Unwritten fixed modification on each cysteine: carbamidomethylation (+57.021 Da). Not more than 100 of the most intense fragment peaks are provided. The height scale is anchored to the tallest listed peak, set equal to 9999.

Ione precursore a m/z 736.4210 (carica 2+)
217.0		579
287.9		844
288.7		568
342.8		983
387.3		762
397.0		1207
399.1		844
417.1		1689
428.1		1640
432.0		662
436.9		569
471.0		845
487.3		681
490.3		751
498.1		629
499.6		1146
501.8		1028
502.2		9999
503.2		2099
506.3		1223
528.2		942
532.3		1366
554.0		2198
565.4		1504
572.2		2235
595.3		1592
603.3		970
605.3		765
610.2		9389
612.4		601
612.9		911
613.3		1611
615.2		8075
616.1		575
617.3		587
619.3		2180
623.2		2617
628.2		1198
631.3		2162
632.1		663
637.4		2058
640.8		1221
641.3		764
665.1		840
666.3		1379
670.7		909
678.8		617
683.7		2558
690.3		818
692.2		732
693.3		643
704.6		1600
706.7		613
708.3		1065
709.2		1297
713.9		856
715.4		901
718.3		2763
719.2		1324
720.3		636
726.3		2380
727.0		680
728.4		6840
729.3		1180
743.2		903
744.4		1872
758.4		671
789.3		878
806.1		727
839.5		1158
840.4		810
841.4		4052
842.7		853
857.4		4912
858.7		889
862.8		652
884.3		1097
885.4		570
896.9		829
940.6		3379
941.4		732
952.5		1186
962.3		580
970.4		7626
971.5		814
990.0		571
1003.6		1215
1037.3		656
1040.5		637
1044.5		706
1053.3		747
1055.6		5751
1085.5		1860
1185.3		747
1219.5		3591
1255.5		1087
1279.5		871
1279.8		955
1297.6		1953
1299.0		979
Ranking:
1. DTSLDVLILDVIR	0.99
Calculated monoisotopic mass: 1470.8294 Da | Precursor mass error: -1.3 ppm | Share of listed intensity explained: 46% | Bonds covered: 10 of 12 | Observed mass: 1470.827 Da
Marked peaks: y4 = 502.2, y5 = 615.2, b9 = 970.4, y6 = 728.4, y9 = 1055.6, b8 = 857.4, y7 = 841.4, y8 = 940.6, b7-H2O = 726.3, b6 = 631.3, y4 isotope = 503.2, b12 = 1297.6, b7 = 744.4, b10 = 1085.5, b4 = 417.1, b6-H2O = 613.3, b9-H2O = 952.5, y6 isotope = 729.3, y9++ = 528.2, b12-H2O = 1279.5, b4-H2O = 399.1, b9 isotope = 971.5, y3 = 387.3, b6 isotope = 632.1, y12++ = 678.8, b2 = 217.0, y5 isotope = 616.1

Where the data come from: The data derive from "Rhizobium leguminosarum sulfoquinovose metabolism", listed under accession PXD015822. Sample origin: Rhizobium cf. leguminosarum. Experimental condition: material: whole cell lysate; treatment: sulfoquinovose. Digestion protease: trypsin. Spectra from LTQ Orbitrap Elite, fragmentation method CID. Low-resolution MS/MS; allow 0.5 m/z on fragment masses.